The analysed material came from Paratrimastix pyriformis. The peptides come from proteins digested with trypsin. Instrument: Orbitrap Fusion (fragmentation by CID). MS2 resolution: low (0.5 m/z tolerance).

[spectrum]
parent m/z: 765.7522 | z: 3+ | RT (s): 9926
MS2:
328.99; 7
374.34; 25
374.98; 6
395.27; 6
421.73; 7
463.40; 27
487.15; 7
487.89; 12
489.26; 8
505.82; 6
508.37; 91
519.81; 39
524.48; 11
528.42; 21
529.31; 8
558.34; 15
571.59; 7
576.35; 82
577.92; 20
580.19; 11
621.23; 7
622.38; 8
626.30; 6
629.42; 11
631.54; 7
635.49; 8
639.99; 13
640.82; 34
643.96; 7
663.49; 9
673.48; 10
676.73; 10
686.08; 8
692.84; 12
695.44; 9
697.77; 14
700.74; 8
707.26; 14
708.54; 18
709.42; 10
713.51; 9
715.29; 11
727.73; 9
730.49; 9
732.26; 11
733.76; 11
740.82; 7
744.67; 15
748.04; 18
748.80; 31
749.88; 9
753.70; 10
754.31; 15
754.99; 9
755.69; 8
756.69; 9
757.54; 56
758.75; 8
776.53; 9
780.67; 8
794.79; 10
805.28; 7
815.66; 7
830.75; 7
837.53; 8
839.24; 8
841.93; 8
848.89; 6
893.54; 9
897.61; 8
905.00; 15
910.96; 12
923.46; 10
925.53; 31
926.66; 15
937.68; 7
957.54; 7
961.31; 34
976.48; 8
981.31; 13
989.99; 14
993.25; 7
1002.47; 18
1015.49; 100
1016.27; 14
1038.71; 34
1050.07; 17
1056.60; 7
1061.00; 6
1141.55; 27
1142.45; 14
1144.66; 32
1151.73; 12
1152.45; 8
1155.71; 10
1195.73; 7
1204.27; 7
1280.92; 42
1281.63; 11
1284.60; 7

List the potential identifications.
[TMT6plex]-LDLWPALIEPC[Carbamidomethyl]AEALAQR, 0.99

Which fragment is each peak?
y3 at 374.34, y9++ at 508.37, y5 at 558.34, b3 at 571.59, y11++ at 629.42, b9++ at 640.82, y12++ at 686.08, b4 at 757.54, b12++ at 805.28, b14++ at 905.00, b6 at 925.53, b6 isotope at 926.66, b15++ at 961.31, y9 at 1015.49, b7 at 1038.71, y10 at 1144.66, b8 at 1151.73, b9 at 1280.92